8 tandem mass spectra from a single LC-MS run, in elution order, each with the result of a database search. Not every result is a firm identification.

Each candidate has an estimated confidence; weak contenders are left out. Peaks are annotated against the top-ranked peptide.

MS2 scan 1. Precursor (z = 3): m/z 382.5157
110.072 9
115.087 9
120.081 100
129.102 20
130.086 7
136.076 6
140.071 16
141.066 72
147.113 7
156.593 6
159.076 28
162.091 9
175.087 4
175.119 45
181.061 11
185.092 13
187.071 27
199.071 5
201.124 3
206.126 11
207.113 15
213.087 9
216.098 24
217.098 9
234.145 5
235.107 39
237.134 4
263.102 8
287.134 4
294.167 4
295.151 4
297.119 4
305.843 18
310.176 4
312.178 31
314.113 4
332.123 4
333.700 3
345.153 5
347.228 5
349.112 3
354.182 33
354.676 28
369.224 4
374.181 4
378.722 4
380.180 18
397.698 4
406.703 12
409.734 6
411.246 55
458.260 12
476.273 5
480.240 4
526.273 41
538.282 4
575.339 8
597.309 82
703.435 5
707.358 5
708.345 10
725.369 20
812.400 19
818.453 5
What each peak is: 120.081 (imm. F); 597.309 (y5); 411.246 (y3); 175.119 (y1); 526.273 (y4); 235.107 (int. FS); 354.182 (y6-H2O^2+); 312.178 (y2); 354.676 (y6-NH3^2+); 159.076 (a2); 187.071 (b2); 216.098 (int. SQ); 725.369 (y6); 812.400 (y7); 207.113 (int. FS-CO); 406.703 (y7^2+); 206.126 (y3^2+); 708.345 (y6-NH3); 217.098 (int. FS-H2O); 110.072 (imm. H); 263.102 (int. DF); 156.593 (y2^2+); 707.358 (y6-H2O); 237.134 (int. VH); 480.240 (y8^2+); 397.698 (y7-H2O^2+); 295.151 (y2-NH3); 294.167 (y2-H2O); 287.134 (int. SQA)
Candidate: ADFSQADVHR
How sure: 0.70
Not ruled out: [Acetyl]-GSFSQADVHR - 0.20
Another sequence also explains some of the peaks.

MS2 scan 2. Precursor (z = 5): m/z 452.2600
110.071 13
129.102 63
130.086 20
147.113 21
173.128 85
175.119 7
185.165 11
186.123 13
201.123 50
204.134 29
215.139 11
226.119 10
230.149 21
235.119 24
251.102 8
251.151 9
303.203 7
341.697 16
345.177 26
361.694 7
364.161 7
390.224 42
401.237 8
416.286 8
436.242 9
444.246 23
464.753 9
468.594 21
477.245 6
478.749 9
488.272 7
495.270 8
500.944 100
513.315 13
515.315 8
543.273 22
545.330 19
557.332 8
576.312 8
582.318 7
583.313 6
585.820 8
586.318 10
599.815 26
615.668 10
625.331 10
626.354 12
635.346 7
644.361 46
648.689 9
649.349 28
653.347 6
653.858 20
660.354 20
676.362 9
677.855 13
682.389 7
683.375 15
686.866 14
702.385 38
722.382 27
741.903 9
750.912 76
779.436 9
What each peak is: 500.944 (y13^3+); 173.128 (a2); 750.912 (y13^2+); 129.102 (y1-H2O); 201.123 (b2); 390.224 (y7^2+); 702.385 (y12^2+); 204.134 (y2); 722.382 (int. PPHRPH); 345.177 (int. TKD); 235.119 (int. PH); 444.246 (int. VTKD); 230.149 (int. TK); 468.594 (y12^3+); 147.113 (y1); 130.086 (y1-NH3); 653.858 (y11^2+); 545.330 (y5); 341.697 (y6^2+); 186.123 (y2-H2O); 110.071 (imm. H); 615.668 (y16^3+); 625.331 (int. PHRPH); 648.689 (y17^3+); 436.242 (y11^3+); 741.903 (y13-H2O^2+); 779.436 (y7); 401.237 (int. SLVT); 416.286 (y4); 576.312 (int. PHELV); 303.203 (y3); 488.272 (int. PPHR); 682.389 (y6); 364.161 (int. PHE); 477.245 (int. PHEL)
Candidate: ISLVTKDPPHRPHPHELVGK
How sure: 0.90
Matched intensity: 70%

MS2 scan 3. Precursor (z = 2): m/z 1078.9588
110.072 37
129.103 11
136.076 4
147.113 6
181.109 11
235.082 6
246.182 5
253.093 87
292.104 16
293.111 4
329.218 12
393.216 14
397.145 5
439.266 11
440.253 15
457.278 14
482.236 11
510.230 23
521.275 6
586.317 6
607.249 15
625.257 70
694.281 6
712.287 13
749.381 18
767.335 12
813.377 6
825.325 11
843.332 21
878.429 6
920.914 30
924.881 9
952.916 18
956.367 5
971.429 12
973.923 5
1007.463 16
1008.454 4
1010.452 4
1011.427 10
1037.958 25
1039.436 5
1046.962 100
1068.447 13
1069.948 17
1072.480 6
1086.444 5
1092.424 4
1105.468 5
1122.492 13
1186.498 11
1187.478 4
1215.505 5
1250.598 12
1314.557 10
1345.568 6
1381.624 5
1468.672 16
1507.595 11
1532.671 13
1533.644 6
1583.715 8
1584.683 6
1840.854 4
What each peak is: 1046.962 (precursor-CH4SO^2+); 253.093 (b2); 625.257 (b6); 110.072 (imm. H); 920.914 (y16-CH4SO^2+); 510.230 (b5); 843.332 (b8); 749.381 (y6-CH4SO); 952.916 (y16^2+); 1069.948 (precursor-H2O^2+); 1007.463 (y8-CH4SO); 607.249 (b6-H2O); 393.216 (y3); 457.278 (y4-CH4SO); 1532.671 (y12); 712.287 (b7); 1068.447 (b10-H2O); 1122.492 (y9-CH4SO); 329.218 (y3-CH4SO); 971.429 (b9); 129.103 (y1-H2O); 825.325 (b8-H2O); 1186.498 (y9); 482.236 (a5); 1507.595 (b13); 694.281 (b7-H2O); 586.317 (y5-CH4SO); 147.113 (y1); 521.275 (y4); 878.429 (y7-CH4SO); 813.377 (y6); 235.082 (b2-H2O); 1381.624 (y11-CH4SO); 956.367 (b16^2+); 246.182 (y2); 1086.444 (b10); 1215.505 (b11); 397.145 (b4); 293.111 (int. EY); 136.076 (imm. Y)
Candidate: HDSGLDSMKDEEYEQM[Oxidation]VK
How sure: 0.99
Matched intensity: 76%

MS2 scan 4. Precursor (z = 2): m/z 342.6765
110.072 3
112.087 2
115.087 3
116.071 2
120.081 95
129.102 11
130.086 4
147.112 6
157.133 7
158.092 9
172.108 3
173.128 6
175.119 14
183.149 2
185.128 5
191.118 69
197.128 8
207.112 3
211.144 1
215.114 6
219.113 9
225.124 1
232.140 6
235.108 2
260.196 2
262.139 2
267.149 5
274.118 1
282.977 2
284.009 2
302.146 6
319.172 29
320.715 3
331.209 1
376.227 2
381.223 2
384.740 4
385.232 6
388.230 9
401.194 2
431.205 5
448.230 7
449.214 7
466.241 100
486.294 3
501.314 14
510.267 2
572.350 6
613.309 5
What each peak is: 466.241 (y4); 120.081 (imm. F); 191.118 (a2); 319.172 (y3); 175.119 (y1); 219.113 (b2); 158.092 (y1-NH3); 449.214 (y4-NH3); 448.230 (y4-H2O); 302.146 (y3-NH3); 215.114 (y2-NH3); 232.140 (y2); 613.309 (y5); 207.112 (int. FS-CO); 112.087 (imm. R-NH3); 235.108 (int. FS)
Candidate: AFFSGR
How sure: 0.99
Matched intensity: 73%

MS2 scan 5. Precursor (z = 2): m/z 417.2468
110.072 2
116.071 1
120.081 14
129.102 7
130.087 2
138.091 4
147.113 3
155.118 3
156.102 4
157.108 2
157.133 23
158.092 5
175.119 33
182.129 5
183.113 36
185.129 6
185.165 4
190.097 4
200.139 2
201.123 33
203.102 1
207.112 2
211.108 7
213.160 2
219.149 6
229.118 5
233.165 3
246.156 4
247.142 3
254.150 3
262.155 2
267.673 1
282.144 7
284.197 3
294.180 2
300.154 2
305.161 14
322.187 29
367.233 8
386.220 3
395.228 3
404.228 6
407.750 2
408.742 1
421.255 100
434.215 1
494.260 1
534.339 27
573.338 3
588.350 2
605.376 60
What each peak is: 421.255 (y3); 605.376 (y5); 175.119 (y1); 201.123 (a2); 322.187 (y2); 534.339 (y4); 157.133 (int. AI-CO); 120.081 (imm. F); 305.161 (y2-NH3); 282.144 (b3-H2O); 211.108 (b2-H2O); 404.228 (y3-NH3); 185.129 (int. AI); 219.149 (int. VF-CO); 158.092 (y1-NH3); 229.118 (b2); 185.165 (int. IV-CO); 284.197 (int. VAI); 247.142 (int. VF); 395.228 (b4-H2O); 213.160 (int. IV); 300.154 (b3); 588.350 (y5-NH3); 157.108 (y1-H2O); 267.673 (y4^2+)
Candidate: Q[Deamidated]VAIVFR
How sure: 0.99
Matched intensity: 78%

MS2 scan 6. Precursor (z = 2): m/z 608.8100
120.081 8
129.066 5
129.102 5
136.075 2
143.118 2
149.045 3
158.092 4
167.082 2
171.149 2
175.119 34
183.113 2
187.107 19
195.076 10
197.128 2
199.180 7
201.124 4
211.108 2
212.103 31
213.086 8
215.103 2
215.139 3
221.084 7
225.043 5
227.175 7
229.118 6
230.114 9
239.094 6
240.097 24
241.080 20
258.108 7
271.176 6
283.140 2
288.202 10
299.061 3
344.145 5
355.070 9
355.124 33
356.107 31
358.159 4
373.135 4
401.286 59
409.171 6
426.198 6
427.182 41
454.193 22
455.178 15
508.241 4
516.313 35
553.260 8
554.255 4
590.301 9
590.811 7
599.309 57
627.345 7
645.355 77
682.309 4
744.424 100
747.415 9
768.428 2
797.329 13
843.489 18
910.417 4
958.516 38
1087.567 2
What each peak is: 744.424 (y6); 645.355 (y5); 401.286 (y3); 599.309 (precursor-H2O^2+); 958.516 (y8); 516.313 (y4); 175.119 (y1); 355.124 (b3-H2O); 356.107 (b3-NH3); 240.097 (b2-H2O); 454.193 (b4-H2O); 241.080 (b2-NH3); 187.107 (int. DV-CO); 843.489 (y7); 455.178 (b4-NH3); 797.329 (b7-H2O); 288.202 (y2); 230.114 (a2); 553.260 (b5-H2O); 199.180 (int. LL-CO); 227.175 (int. LL); 627.345 (y5-H2O); 258.108 (b2); 229.118 (int. VE); 271.176 (y2-NH3); 344.145 (int. EDV); 373.135 (b3); 910.417 (b8-H2O); 158.092 (y1-NH3); 682.309 (b6-H2O); 201.124 (int. VE-CO); 358.159 (int. EDL); 1087.567 (y9); 215.103 (int. DV); 211.108 (int. VE-H2O)
Candidate: QEDVVEDLLR at M+1
How sure: 0.90
Matched intensity: 77%

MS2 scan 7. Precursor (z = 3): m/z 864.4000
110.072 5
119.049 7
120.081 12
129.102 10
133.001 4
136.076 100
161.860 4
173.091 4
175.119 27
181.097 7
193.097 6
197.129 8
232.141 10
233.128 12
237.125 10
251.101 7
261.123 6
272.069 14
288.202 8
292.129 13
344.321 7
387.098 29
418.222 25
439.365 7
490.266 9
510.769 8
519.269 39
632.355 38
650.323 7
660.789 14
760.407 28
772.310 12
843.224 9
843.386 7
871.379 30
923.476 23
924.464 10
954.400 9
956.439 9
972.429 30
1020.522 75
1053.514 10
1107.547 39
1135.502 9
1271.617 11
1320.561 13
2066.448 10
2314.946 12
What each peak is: 136.076 (imm. Y); 1020.522 (y8); 1107.547 (y9); 519.269 (y4); 632.355 (y5); 760.407 (y6); 175.119 (y1); 418.222 (y3); 923.476 (y7); 292.129 (int. YQ); 233.128 (int. PY-CO); 232.141 (y2); 956.439 (b9-NH3); 510.769 (y8^2+); 251.101 (int. YS); 261.123 (int. PY)
Candidate: C[Carbamidomethyl]GADVNRVTYQGYSPYQLTWGR
How sure: 0.90
Matched intensity: 57%

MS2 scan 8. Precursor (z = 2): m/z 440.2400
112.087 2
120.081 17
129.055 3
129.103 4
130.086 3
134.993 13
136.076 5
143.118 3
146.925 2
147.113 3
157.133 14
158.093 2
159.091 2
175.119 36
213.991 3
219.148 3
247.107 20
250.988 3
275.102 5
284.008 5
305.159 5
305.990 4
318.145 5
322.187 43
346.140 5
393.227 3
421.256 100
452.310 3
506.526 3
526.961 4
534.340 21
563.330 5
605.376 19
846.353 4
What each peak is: 421.256 (y3); 322.187 (y2); 175.119 (y1); 534.340 (y4); 247.107 (a2); 605.376 (y5); 120.081 (imm. F); 136.076 (imm. Y); 305.159 (y2-NH3); 318.145 (a3); 346.140 (b3); 275.102 (b2); 158.093 (y1-NH3); 112.087 (imm. R-NH3)
Candidate: [Gln->pyro-Glu]-QYAIVFR
How sure: 0.99
Matched intensity: 77%

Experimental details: The material is from Homo sapiens. Digested with trypsin. The method of fragmentation was HCD.